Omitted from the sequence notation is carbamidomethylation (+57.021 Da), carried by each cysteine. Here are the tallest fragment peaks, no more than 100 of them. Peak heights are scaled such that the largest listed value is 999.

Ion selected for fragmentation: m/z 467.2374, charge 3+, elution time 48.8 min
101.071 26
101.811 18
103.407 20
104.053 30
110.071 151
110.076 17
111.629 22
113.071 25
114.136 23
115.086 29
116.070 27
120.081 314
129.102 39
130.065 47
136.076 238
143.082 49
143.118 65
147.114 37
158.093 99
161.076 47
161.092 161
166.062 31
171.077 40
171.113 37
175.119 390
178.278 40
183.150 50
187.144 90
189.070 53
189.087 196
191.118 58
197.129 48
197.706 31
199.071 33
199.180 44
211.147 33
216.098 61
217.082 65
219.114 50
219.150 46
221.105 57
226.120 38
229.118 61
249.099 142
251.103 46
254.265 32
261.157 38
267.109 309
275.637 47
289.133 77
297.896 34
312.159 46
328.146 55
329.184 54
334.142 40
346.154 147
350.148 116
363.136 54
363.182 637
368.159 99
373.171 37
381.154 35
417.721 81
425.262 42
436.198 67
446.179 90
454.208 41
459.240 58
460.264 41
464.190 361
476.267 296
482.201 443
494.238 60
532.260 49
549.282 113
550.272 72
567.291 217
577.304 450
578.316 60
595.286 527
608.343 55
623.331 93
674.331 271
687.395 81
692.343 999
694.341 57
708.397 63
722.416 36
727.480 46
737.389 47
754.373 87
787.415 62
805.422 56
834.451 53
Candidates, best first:
#1 EHTNIIDTLGMR (99%)
Mods: none | Formula: C58H98N18O20S | Calculated monoisotopic mass: 1398.6925 Da | Precursor error: -1.6 ppm | Share of listed intensity explained: 61% | Bond coverage: 8 of 11 | Source protein: Apolipoprotein B-100 isoform X1 (APOB, A0A6J2FF83) | Residues: 2060-2071 | Organism: Zalophus californianus
What each peak is: {"y1": 175.119, "y3": 363.182, "y4": 476.267, "y6": 692.343, "y7": 805.422, "b2": 267.109, "b3": 368.159, "b4": 482.201, "b5": 595.286, "y1-NH3": 158.093, "y2-NH3": 289.133, "y3-NH3": 346.154, "y4-NH3": 459.240, "y6-H2O": 674.331, "y7-H2O": 787.415, "b2-H2O": 249.099, "b3-H2O": 350.148, "b4-H2O": 464.190, "b8-NH3 2+": 454.208, "a5": 567.291, "internal LG-CO": 143.118, "internal GM-CO": 161.076, "internal LG": 171.113, "internal GM": 189.070, "internal DT-CO": 189.087, "internal DT-H2O": 199.071, "internal TN": 216.098, "internal DT": 217.082, "internal ID": 229.118, "internal TNI": 329.184, "imm(M)": 104.053, "imm(H)": 110.071}

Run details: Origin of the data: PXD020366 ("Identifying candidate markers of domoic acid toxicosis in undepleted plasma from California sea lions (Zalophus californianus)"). Organism(s): Zalophus californianus. Plasma diluted, reduced (DTT), alkylated (chloroacetamide), LysC/trypsin digested, C18 spin-column cleanup; nanoLC C18 65 min gradient on Orbitrap Fusion Lumos, positive mode, data-dependent HCD, high-resolution MS1 and MS2, label-free MS1 quantification. Sample details: material: plasma, undepleted. The enzyme used for digestion was trypsin. Instrument for these spectra: Orbitrap Fusion Lumos.